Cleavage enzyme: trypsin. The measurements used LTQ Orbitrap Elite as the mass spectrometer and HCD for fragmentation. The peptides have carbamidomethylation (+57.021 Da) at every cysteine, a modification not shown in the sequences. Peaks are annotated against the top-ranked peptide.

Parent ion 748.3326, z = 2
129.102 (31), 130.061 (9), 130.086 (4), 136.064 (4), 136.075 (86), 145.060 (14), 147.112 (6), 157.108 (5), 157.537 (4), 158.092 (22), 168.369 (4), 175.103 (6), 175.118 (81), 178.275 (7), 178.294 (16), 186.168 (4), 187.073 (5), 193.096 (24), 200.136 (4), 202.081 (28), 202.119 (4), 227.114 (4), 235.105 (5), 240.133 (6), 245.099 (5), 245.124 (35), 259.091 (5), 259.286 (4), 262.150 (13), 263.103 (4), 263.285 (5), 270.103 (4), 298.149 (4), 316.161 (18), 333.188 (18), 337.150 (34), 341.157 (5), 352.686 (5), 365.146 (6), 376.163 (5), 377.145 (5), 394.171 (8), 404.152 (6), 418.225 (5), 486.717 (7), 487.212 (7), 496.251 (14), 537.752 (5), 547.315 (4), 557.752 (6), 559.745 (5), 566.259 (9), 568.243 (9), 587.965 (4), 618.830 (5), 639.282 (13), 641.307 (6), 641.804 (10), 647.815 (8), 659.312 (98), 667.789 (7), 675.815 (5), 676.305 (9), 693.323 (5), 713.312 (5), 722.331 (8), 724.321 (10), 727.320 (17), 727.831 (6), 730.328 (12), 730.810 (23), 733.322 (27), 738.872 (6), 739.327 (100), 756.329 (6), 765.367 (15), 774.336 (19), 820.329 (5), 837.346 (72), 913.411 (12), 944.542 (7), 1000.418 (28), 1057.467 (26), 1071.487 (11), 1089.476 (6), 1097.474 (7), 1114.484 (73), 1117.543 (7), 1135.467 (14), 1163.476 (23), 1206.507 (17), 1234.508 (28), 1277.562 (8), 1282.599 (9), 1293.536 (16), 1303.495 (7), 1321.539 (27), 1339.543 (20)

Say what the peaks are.
175.118 is y1 +R, 262.150 is y2 +S, 333.188 is y3 +A, 496.251 is y4 +Y, 659.312 is y5 +Y, 774.336 is y6 +D, 537.752 is y9 2+ +GSR, 566.259 is y10 2+ +G, 676.305 is y12 2+ +GY, 145.060 is b2 +SG, 202.081 is b3 +G, 365.146 is b4 +Y, 837.346 is b9, 1000.418 is b10 +Y, 1163.476 is b11 +Y, 1234.508 is b12 +A, 1321.539 is b13 +S, 157.108 is y1-H2O, 158.092 is y1-NH3, 245.124 is y2-NH3, 316.161 is y3-NH3, 641.307 is y5-H2O, 756.329 is y6-H2O, 913.411 is y7-NH3, 1057.467 is y9-NH3, 1114.484 is y10-NH3, 557.752 is y10-NH3 2+, 1277.562 is y11-NH3, 639.282 is y11-NH3 2+, 667.789 is y12-NH3 2+, 404.152 is b5-H2O, 820.329 is b9-NH3, 337.150 is a4, 1206.507 is a12, 1293.536 is a13, 739.327 is precursor-H2O 2+, 235.105 is int(YA), 136.075 is immonium Y

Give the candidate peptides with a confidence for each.
SGGYGGSRDYYASR
Probability: 99%

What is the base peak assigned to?
mz=739.327; ion=precursor-H2O 2+; description=the whole peptide after loss of water

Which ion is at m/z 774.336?
The annotation at m/z 774.336 is y6, which stands for the last 6 residues (DYYASR), charge 1+.

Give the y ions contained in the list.
y1, y2, y3, y4, y5, y6, y9, y10 and y12.

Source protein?
Cold-inducible RNA-binding protein (Cirbp, P60824), residues 132 to 145.